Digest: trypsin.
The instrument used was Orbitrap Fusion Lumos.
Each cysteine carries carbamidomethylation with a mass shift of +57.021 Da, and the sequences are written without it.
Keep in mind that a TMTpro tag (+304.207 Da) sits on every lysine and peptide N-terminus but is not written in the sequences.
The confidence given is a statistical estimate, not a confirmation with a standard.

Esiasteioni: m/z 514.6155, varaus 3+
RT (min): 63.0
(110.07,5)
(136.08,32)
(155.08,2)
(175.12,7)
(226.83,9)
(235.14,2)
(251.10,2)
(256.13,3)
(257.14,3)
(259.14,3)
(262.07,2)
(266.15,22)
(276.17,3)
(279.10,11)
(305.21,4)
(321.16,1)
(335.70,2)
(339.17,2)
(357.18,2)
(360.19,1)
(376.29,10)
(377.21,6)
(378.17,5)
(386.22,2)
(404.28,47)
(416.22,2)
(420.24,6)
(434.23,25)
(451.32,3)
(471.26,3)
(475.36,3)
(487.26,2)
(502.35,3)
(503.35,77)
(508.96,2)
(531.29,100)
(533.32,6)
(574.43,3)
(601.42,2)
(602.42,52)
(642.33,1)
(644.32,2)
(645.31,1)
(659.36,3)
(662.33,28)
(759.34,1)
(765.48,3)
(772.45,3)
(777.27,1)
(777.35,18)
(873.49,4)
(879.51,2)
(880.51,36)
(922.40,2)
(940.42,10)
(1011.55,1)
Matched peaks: y(1) +R at 175.12; y(2) +T at 276.17; y(3) +T at 377.21; y(4) +G at 434.23; y(5) +P at 531.29; y(5)++ at 266.15; y(6) +M at 662.33; y(7) +D at 777.35; y(8) +Y at 940.42; b(1) +V at 404.28; b(2) +V at 503.35; b(3) +V at 602.42; b(4) +Y at 765.48; b(5) +D at 880.51; b(6) +M at 1011.55; y(2)-NH3 at 259.14; y(3)-NH3 at 360.19; y(4)-H2O at 416.22; y(5)-H2O++ at 257.14; y(6)-H2O at 644.32; y(6)-NH3 at 645.31; y(7)-H2O at 759.34; y(8)-H2O at 922.40; a(1) at 376.29; a(2) at 475.36; a(3) at 574.43; PG internal at 155.08; YD-CO internal at 251.10; PGT internal at 256.13; YD internal at 279.10; PGTT internal at 357.18; VYD internal at 378.17; immonium Y at 136.08; cleaved tag at 305.21
Best candidate: VVVYDMPGTTR (prob. 99%)
Modifications: only the fixed ones; Elemental formula: C62[13C]7H113N15[15N]2O20S; Theoretical neutral mass: 1540.8244 Da; Mass error: +0.2 ppm; Explained intensity: 89%; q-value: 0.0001; Measured neutral mass: 1540.825 Da; Residues whose order the peaks leave open: none